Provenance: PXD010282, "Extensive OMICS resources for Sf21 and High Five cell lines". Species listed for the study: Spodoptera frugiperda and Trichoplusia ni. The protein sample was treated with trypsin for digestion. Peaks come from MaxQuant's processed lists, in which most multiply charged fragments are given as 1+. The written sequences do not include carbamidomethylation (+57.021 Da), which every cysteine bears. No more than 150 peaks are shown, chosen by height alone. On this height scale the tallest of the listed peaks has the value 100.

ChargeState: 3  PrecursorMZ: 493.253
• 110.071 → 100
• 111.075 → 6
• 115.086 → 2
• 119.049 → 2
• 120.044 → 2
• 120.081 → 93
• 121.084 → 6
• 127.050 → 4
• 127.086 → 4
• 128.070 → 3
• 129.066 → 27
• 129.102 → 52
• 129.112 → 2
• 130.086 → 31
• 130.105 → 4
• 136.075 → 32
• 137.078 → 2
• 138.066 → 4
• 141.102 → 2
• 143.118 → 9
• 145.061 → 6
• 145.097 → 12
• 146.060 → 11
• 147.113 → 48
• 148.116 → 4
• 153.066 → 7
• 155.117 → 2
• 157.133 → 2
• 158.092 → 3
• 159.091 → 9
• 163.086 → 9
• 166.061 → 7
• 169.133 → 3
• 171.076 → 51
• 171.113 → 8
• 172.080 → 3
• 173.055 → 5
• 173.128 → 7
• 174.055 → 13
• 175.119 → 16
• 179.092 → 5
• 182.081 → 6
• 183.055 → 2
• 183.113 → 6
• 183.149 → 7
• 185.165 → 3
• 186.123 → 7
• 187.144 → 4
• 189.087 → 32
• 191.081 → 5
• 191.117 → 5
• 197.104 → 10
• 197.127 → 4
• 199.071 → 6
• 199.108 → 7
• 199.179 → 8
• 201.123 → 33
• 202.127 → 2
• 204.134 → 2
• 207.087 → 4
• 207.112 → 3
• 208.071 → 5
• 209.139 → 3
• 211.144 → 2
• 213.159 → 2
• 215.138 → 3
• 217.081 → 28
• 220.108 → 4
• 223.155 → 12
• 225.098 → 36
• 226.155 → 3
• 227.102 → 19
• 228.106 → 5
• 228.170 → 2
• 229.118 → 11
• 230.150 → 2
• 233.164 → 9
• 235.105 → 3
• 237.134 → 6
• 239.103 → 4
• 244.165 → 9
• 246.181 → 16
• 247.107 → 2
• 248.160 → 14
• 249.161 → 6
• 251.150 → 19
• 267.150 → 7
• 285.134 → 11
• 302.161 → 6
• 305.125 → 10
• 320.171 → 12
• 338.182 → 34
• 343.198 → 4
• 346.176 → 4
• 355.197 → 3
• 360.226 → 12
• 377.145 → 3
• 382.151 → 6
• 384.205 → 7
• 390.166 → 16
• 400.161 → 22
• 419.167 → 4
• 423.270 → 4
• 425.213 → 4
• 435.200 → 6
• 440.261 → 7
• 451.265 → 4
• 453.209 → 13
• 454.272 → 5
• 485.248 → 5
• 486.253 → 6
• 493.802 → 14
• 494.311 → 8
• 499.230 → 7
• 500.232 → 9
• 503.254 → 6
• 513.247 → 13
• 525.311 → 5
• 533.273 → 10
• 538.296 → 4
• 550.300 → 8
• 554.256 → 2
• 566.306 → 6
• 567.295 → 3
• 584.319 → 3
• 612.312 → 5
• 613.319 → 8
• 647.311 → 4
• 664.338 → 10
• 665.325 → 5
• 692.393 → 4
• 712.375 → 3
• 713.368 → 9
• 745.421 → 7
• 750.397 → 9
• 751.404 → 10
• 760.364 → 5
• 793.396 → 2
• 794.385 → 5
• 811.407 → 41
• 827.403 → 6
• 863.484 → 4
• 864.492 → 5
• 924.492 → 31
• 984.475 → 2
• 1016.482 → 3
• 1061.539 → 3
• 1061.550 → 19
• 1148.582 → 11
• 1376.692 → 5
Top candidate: HLSFLNDIYNNK, high, 90%
Theoretical neutral mass: 1476.7361 Da | Backbone bonds with an ion: 6 of 11 | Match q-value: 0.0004 | Protein: Uncharacterized protein LOC113495995 (LOC113495995, A0A7E5VR80) | Residues the ladder does not order: H1-L2, L5-N6, I8-N11
Assigned peaks: 147.113 y1, 251.150 b2, 338.182 b3, 485.248 b4, 712.375 b6, 827.403 b7, 129.102 y1-18, 130.086 y1-17, 320.171 b3-18, 223.155 a2, 110.071 immonium H, 120.081 immonium F, 136.075 immonium Y, 111.075 immonium H M+1, 121.084 immonium F M+1, 130.105 y1-18 M+1, 137.078 immonium Y M+1, 148.116 y1 M+1